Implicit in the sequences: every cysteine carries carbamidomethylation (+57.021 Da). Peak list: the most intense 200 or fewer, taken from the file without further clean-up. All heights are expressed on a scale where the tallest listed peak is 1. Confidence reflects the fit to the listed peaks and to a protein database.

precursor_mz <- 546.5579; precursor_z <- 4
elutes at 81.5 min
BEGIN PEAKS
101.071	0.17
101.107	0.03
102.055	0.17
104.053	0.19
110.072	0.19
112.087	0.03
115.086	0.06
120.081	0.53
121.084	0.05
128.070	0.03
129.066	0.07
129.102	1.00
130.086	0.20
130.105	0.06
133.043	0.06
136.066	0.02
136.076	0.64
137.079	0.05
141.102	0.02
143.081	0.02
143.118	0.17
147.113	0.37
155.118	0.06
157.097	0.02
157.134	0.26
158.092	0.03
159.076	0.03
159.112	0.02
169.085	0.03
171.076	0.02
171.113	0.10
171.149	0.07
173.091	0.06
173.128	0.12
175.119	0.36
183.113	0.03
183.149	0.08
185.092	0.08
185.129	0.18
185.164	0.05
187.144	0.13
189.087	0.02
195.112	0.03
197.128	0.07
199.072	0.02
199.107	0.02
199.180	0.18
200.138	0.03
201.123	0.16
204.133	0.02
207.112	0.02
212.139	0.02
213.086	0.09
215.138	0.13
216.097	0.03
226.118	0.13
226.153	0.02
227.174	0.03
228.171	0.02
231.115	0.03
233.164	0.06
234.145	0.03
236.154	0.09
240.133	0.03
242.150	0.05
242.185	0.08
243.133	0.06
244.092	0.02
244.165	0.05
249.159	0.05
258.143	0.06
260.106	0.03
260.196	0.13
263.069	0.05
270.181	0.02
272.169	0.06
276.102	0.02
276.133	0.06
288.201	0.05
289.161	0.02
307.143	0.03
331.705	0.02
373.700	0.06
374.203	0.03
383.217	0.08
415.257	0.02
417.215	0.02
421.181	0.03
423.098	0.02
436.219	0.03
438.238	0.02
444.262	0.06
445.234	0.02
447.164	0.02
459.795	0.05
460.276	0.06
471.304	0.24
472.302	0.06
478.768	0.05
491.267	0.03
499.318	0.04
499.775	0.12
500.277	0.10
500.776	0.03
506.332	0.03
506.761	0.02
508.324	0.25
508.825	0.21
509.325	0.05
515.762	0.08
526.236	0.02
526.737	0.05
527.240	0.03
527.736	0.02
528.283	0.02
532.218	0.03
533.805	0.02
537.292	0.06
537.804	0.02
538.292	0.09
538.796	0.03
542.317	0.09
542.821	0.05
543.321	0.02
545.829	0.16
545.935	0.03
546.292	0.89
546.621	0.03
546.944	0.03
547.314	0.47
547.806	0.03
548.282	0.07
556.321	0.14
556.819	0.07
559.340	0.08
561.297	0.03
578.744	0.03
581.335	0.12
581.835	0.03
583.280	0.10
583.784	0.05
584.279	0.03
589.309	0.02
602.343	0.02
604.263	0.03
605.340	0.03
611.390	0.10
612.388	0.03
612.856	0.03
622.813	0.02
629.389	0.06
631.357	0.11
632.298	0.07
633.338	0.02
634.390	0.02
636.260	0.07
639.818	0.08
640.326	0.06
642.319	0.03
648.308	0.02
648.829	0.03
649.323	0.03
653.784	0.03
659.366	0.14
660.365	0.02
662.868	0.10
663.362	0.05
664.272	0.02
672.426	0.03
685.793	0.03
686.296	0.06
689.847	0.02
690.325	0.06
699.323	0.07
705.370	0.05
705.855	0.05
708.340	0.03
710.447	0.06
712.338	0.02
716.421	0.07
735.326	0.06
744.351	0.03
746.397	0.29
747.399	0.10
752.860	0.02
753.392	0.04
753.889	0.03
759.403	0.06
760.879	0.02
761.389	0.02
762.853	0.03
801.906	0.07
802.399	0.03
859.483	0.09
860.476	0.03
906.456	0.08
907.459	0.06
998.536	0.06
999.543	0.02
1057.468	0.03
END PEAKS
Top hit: KVKPQPPLSDAYLSGMPAKR
Est. probability: 90%
Molecular formula: C98H163N27O27S; Share of listed intensity explained: 20%; Bonds covered: 9 of 19; Protein: Large proline-rich protein BAG6 (BAG6, P46379); Position in protein: 1031-1050; Protein's organism: Homo sapiens; Residues whose order the peaks leave open: K1-V2, K3-P6, P7-A11, P17-K19
Annotated peaks: 101.071: imm(Q), 101.107: a1, 104.053: imm(M), 112.087: imm(R-NH3), 136.076: imm(Y), 137.079: imm(Y) M+1, 158.092: y1-NH3, 175.119: y1, 228.171: b2, 236.154: y4^2, 240.133: LSG-H2O internal, 258.143: LSG internal, 276.102: SGM internal, 373.700: y7^2, 374.203: y7^2 M+1, 471.304: y4, 538.292: y10-H2O^2, 538.796: y10-H2O^2 M+1, 581.335: b11^2, 581.835: b11^2 M+1, 602.343: y5, 659.366: y6, 660.365: y6 M+1, 662.868: b12^2, 746.397: y7, 747.399: y7 M+1, 753.392: y14^2, 753.889: y14^2 M+1, 859.483: y8

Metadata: In terms of species, the sample is from Homo sapiens. Experimental condition: strain: primary erythroid progenitor (CFU-E) cells; material: whole cell lysate; clinical group: healthy donor; treatment: unstimulated, growth factor deprived; method: label-free LC-MS/MS, Q Exactive. Digestion of the proteins employed trypsin. Precursors were fragmented using HCD.